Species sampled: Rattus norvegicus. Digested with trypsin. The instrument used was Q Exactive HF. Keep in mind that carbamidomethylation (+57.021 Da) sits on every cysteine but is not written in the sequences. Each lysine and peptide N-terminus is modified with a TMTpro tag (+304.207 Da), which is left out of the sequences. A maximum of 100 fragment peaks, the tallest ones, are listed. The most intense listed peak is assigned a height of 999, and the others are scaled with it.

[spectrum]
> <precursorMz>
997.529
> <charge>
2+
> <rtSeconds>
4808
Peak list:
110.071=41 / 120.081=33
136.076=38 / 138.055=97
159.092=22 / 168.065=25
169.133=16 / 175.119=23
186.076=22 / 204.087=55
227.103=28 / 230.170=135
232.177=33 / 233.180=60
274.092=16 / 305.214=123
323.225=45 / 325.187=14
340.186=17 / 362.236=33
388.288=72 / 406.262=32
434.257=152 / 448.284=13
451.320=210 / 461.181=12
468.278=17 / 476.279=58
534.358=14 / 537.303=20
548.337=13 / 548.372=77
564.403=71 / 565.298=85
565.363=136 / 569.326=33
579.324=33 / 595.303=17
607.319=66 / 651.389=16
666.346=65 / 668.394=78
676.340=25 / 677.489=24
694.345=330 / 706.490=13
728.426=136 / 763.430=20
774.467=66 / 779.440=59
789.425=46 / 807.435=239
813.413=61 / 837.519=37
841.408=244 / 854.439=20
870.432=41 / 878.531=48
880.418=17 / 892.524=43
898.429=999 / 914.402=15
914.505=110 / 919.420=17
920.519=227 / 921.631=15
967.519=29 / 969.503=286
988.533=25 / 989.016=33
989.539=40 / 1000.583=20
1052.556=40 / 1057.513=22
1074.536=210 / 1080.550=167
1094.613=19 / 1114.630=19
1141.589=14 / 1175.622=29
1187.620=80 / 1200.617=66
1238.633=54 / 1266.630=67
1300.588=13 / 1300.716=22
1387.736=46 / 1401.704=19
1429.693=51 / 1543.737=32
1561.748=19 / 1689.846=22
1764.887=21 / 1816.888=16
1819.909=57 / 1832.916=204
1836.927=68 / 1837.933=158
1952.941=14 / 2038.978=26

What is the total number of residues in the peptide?
The peptide is 11 residues long.

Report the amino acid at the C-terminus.
Lysine (K)

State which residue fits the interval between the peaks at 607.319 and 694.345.
Observed difference: 87.026. Matching residue: serine (S). Residue mass: 87.032.

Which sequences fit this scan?
1. GNMSLICWYNK (prob. 99%)

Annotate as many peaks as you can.
- Imm-Y, 136.076
- Imm-W, 159.092
- intact tag, 305.214
- b1, 362.236
- a2, 448.284
- y1, 451.320
- b2, 476.279
- y2-NH3, 548.337
- y2, 565.363
- a3, 579.324
- b3, 607.319
- b4-H2O, 676.340
- b4, 694.345
- y3, 728.426
- a5, 779.440
- b5-H2O, 789.425
- b5, 807.435
- a6, 892.524
- y4, 914.505
- b6, 920.519
- p-NH3++, 989.016
- a7, 1052.556
- y5-NH3, 1057.513
- y5, 1074.536
- b7, 1080.550
- y6, 1187.620
- a8, 1238.633
- b8, 1266.630
- y8, 1387.736
- a9, 1401.704
- b9, 1429.693
- b10, 1543.737
Probable second peptide in the scan: YTVPLPSPVQDSENLSGESGSFYEGTDDKVR (4+, m/z 996.25): y1 175.119, b2 569.326, b3 668.394, y3 706.490, b5 878.531, y7 1094.613